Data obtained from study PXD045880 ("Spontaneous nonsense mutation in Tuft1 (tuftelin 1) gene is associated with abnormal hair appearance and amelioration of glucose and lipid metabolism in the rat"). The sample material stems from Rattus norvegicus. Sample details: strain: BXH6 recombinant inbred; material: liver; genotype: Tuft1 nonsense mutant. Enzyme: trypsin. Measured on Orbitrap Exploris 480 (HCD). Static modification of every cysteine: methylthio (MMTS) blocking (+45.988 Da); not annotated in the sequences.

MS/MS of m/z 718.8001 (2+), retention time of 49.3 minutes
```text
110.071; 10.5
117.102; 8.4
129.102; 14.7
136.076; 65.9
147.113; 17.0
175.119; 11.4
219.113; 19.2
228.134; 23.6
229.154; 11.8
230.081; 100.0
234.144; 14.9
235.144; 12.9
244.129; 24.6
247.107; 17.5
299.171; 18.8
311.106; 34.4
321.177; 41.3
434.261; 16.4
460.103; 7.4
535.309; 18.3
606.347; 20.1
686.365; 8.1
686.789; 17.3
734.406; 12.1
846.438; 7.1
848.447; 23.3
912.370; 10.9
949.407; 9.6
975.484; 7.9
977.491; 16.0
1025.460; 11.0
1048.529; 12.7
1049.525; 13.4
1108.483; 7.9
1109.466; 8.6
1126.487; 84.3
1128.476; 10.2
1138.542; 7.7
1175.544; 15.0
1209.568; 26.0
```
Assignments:
147.113,y1
234.144,y2
321.177,y3
434.261,y4
535.309,y5
606.347,y6
734.406,y7
848.447,y8
977.491,y9
1126.487,y10
311.106,b2
460.103,b3
129.102,y1-H2O
1108.483,y10-H2O
1109.466,y10-NH3
247.107,b2-CH4SO
136.076,Imm-Y
Peptide candidates:
- YM(ox)CENQATISSK, probability 99%
Modified residues: oxidation on M2; Elemental formula: C57H93N15O22S3; Calculated mass: 1435.5782 Da; Error: +5.2 ppm; Share of listed intensity explained: 51%; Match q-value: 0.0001; Protein match: Albumin (Alb, P02770); Measured neutral mass: 1435.586 Da; Order not shown by the fragments: Y1-M2